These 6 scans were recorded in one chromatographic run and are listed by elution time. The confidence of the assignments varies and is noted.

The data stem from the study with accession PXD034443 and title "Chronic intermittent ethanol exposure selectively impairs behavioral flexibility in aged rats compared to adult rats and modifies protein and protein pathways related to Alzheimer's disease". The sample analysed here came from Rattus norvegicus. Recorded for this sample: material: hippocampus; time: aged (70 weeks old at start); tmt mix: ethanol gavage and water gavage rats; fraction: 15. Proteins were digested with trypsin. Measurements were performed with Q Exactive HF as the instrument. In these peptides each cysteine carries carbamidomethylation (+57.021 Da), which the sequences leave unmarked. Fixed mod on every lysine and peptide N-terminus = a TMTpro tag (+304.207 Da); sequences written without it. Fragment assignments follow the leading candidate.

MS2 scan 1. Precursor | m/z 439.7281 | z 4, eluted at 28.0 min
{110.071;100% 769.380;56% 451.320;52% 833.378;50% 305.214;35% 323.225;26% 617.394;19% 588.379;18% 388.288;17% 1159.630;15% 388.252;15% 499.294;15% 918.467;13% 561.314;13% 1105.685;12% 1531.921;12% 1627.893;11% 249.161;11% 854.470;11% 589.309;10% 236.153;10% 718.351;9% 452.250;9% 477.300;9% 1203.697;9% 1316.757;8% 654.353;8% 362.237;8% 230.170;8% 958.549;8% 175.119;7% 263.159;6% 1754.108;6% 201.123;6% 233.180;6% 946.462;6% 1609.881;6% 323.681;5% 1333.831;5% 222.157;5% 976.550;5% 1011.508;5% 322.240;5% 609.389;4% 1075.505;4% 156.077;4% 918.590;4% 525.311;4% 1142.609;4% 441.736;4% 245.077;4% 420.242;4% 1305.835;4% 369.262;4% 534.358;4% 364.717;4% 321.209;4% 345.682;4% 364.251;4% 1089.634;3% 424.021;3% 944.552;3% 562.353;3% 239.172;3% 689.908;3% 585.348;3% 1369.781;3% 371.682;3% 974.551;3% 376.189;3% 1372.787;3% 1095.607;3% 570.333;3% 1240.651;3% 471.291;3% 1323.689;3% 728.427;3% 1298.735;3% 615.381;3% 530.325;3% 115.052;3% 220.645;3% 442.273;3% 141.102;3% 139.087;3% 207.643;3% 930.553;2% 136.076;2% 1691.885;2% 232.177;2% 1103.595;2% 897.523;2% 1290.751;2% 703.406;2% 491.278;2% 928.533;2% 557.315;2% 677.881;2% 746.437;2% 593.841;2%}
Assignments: no assignments
Suggested sequence: unassigned
Neutral mass: 1754.883 Da

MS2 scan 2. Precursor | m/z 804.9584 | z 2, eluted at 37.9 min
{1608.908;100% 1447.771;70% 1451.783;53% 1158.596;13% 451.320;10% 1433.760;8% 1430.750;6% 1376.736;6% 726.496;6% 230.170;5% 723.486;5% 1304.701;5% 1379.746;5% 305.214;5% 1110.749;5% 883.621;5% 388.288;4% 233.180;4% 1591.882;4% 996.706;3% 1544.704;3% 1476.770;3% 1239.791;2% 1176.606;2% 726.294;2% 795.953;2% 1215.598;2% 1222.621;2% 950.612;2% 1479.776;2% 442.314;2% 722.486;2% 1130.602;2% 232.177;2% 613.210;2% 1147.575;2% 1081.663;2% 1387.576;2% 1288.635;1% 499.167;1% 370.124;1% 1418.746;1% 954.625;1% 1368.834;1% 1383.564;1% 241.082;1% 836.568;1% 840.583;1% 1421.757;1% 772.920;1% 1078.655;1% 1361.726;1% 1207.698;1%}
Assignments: no assignments
Suggested sequence: no confident match
Neutral mass: 1607.902 Da

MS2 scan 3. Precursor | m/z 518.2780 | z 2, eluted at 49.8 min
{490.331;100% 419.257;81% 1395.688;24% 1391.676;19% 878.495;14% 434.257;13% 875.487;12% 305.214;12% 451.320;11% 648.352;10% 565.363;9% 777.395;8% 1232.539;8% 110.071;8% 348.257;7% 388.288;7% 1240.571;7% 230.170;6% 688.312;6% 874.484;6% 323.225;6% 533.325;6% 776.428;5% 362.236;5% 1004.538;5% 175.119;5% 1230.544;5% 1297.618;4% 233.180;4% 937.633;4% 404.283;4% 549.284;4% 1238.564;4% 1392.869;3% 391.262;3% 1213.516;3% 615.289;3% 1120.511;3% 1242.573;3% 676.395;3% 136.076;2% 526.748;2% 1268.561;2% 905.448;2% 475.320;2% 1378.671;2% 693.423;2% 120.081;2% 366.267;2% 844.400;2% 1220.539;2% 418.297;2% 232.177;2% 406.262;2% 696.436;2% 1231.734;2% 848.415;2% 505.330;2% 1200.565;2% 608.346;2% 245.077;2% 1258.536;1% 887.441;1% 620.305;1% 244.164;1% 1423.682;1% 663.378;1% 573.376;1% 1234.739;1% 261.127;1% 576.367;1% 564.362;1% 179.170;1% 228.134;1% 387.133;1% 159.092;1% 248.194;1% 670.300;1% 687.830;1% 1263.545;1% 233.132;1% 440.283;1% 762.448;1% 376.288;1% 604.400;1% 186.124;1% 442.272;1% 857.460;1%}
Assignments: no assignments
Suggested sequence: not identified
Neutral mass: 1034.541 Da

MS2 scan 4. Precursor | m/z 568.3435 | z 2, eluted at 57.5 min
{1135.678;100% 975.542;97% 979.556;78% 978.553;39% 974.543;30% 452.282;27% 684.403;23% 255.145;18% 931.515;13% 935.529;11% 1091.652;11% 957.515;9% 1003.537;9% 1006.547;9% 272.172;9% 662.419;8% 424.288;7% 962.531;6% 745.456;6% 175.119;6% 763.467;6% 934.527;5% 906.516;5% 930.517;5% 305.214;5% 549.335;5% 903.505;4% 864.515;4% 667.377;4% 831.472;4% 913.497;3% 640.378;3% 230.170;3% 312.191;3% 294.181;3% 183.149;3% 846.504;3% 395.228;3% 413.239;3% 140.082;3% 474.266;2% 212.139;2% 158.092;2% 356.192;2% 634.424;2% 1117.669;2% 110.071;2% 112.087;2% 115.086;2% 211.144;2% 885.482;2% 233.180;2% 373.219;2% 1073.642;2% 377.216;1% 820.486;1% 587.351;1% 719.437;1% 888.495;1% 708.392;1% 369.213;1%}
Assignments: y1 +R 175.12 | y2 +P 272.17 | y3 +T 373.22 | y4 +T 474.27 | y5 +I 587.35 | y5++ 294.18 | y6 +P 684.40 | b1 +F 452.28 | b2 +P 549.34 | b3 +I 662.42 | b4 +T 763.47 | b5 +T 864.52 | y1-NH3 158.09 | y2-NH3 255.15 | y3-NH3 356.19 | y6-NH3 667.38 | b4-H2O 745.46 | b5-H2O 846.50 | a1 424.29 | a3 634.42 | precursor 1135.68 | internal PIT 312.19 | internal PITT 413.24 | Imm-R-NH3 112.09 | intact tag 305.21
Suggested sequence: FPITTPR
Conf.: very likely, 90%
Mods: only the fixed ones
Precursor error: +0.2 ppm
Neutral mass: 1134.672 Da

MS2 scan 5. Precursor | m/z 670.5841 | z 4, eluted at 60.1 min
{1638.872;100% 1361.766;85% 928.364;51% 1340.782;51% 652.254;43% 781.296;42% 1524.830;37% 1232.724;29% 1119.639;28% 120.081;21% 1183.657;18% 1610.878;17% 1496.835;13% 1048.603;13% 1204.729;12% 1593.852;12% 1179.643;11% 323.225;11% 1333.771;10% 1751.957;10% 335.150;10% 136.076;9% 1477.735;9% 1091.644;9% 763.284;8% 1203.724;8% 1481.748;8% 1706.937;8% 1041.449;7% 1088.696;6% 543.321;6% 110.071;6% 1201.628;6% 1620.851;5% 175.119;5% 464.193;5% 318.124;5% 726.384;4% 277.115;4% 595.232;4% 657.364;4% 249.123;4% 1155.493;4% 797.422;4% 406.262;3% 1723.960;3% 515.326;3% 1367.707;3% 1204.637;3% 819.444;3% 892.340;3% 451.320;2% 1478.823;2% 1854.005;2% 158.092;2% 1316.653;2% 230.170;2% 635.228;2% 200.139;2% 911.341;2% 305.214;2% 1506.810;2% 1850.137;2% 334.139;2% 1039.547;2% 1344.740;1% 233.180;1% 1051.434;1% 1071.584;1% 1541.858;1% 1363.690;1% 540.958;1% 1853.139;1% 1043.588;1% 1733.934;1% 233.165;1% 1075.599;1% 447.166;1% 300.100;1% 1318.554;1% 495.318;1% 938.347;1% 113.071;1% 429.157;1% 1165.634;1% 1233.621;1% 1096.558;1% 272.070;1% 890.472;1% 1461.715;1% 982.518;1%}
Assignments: no assignments
Suggested sequence: unknown
Neutral mass: 2678.307 Da

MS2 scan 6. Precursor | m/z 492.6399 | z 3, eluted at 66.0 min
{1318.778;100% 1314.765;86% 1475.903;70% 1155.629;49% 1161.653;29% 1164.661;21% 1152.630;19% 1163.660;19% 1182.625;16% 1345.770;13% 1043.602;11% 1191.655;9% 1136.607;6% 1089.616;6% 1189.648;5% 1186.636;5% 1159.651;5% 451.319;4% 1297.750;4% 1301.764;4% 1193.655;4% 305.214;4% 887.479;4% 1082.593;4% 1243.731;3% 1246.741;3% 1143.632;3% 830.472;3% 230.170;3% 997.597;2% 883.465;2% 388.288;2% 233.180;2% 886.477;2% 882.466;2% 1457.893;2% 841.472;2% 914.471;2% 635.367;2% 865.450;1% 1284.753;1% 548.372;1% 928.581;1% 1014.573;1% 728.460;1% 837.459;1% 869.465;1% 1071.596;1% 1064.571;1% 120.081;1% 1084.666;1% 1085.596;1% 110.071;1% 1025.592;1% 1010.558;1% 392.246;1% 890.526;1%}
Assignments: y1 +K 451.32 | y6 1084.67 | b1 +S 392.25 | b6 1025.59 | a6 997.60 | precursor 1475.90 | Imm-H 110.07 | intact tag 305.21
Suggested sequence: SRSPHRK
Conf.: toss-up, 60%
Neutral mass: 1474.898 Da